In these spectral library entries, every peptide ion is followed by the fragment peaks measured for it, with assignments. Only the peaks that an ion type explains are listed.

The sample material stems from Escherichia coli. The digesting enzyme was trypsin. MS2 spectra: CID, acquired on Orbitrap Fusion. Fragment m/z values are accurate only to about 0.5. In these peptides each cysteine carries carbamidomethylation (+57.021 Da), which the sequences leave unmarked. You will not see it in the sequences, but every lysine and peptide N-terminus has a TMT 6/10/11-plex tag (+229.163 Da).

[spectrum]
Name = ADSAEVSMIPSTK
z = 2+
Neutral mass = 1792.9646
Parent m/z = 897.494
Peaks
- 376.17 = 74 "y1"
- 416.22 = 167 "b2"
- 477.38 = 55 "y2"
- 503.28 = 65 "b3"
- 643.34 = 58 "y4-H2O"
- 661.39 = 1000 "y4"
- 675.44 = 64 "a5"
- 703.38 = 336 "b5"
- 704.27 = 197 "b5+i"
- 774.43 = 203 "y5"
- 802.36 = 288 "b6"
- 871.40 = 110 "b7-H2O"
- 992.51 = 273 "y7"
- 1002.39 = 113 "b8-H2O"
- 1003.45 = 255 "b8-NH3"
- 1020.49 = 238 "b8"
- 1091.59 = 130 "y8"
- 1133.50 = 448 "b9"
- 1378.72 = 73 "y11"
P(correct): 99%

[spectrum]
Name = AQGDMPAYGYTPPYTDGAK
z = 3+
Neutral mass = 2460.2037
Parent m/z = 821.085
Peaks
- 376.29 = 65 "y1"
- 539.52 = 1000 "y8^2"
- 589.86 = 87 "y9^2"
- 642.26 = 83 "b10^2"
- 683.75 = 37 "b11-H2O^2"
- 692.35 = 307 "b11^2"
- 732.18 = 140 "b5 or b12-H2O^2"
- 922.01 = 117 "b15^2 or y15-H2O^2"
- 980.47 = 111 "y7"
- 981.36 = 58 "y7+i"
- 1077.54 = 501 "y8"
- 1078.42 = 257 "y8+i"
- 1178.56 = 45 "y9"
P(correct): 90%
Competing matches: AQGNMPAYGYTPPYTDGAK picked at isotope +1, probability 10%

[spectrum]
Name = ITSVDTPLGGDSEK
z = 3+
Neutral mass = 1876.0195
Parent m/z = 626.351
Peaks
- 376.26 = 757 "y1"
- 377.36 = 94 "y1+i"
- 411.27 = 188 "y6^2"
- 463.27 = 257 "b7-H2O^2"
- 472.25 = 326 "b7^2"
- 505.30 = 426 "y2"
- 506.37 = 59 "y2+i"
- 516.41 = 797 "y8^2"
- 528.80 = 487 "b8^2"
- 531.39 = 59 "b3"
- 557.49 = 711 "b9^2"
- 566.67 = 100 "y9^2"
- 585.83 = 319 "b10^2"
- 592.26 = 323 "y3"
- 593.25 = 75 "y3+i"
- 630.47 = 62 "b4"
- 634.43 = 92 "b11-H2O^2"
- 643.40 = 106 "b11^2"
- 677.74 = 101 "b12-H2O^2"
- 686.79 = 540 "b12^2"
- 689.30 = 69 "y4-H2O"
- 707.33 = 203 "y4"
- 745.36 = 193 "b5"
- 751.50 = 378 "b13^2"
- 764.40 = 362 "y5"
- 765.51 = 80 "y5+i"
- 803.42 = 159 "y6-H2O"
- 821.37 = 438 "y6"
- 822.34 = 81 "y6+i"
- 828.43 = 65 "b6-H2O"
- 846.41 = 1000 "b6"
- 847.40 = 349 "b6+i"
- 1031.43 = 59 "y8"
- 1056.61 = 302 "b8"
- 1057.59 = 97 "b8+i"
- 1113.63 = 83 "b9"
P(correct): 99%

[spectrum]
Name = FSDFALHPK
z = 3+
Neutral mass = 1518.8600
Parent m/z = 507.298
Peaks
- 237.23 = 23 "y2^2"
- 305.61 = 75 "y3^2"
- 376.27 = 38 "y1"
- 471.54 = 274 "y6^2"
- 473.42 = 1000 "y2"
- 501.31 = 25 "precursor-H2O^3"
- 524.19 = 173 "b7^2"
- 579.24 = 158 "b3"
- 580.26 = 34 "b3+i"
- 610.42 = 59 "y3"
- 726.28 = 30 "b4"
- 797.33 = 132 "b5"
- 798.38 = 26 "b5+i"
- 910.46 = 455 "b6"
- 911.51 = 160 "b6+i"
P(correct): 99%